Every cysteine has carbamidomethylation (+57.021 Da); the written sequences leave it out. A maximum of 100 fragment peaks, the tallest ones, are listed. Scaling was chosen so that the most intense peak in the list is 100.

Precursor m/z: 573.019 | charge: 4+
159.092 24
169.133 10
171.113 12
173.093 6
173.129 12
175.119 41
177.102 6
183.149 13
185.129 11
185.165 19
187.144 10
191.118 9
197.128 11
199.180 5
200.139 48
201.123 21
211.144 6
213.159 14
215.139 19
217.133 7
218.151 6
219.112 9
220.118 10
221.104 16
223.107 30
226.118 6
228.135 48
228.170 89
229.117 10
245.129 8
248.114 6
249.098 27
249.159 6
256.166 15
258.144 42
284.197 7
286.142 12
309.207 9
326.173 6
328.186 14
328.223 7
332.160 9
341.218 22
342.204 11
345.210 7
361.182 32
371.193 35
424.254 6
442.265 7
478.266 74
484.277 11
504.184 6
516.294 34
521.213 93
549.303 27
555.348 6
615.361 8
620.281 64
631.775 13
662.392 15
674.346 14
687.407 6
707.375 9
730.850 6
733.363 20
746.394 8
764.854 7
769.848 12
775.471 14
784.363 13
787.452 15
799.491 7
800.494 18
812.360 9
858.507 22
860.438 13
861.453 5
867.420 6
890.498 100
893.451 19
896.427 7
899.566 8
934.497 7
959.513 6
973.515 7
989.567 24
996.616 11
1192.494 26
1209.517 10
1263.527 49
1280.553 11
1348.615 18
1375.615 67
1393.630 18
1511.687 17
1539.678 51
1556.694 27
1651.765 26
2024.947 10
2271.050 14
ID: QHLCGPHLVEALYLVCGER + a calcium ion in place of two protons (+37.947 Da) (site open)
Match probability: 0.40
Close rivals: other, probability 0.60
Neutral mass: 2288.047 Da
Marked peaks: 175.119 = y1; 248.114 = b2-H2O; 249.098 = b2-NH3; 361.182 = y3; 504.184 = y4-NH3; 521.213 = y4; 620.281 = y5; 631.775 = b11-H2O(2+); 733.363 = y6; 769.848 = b13-H2O(2+); 812.360 = b7-H2O; 896.427 = y7; 1192.494 = b10-NH3; 1209.517 = b10; 1263.527 = b11-NH3; 1280.553 = b11; 1375.615 = b12-H2O; 1393.630 = b12; 1539.678 = b13-NH3; 1556.694 = b13; 1651.765 = b14-H2O

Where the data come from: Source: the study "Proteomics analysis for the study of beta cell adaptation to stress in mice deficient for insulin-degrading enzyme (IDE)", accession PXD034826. Biological source: Mus musculus. The sample: strain: NOD; material: pancreatic islets. For digestion, trypsin was used. Analysis was carried out on timsTOF. The peak lists were processed by MaxQuant, which moves fragments of known charge to their 1+ m/z.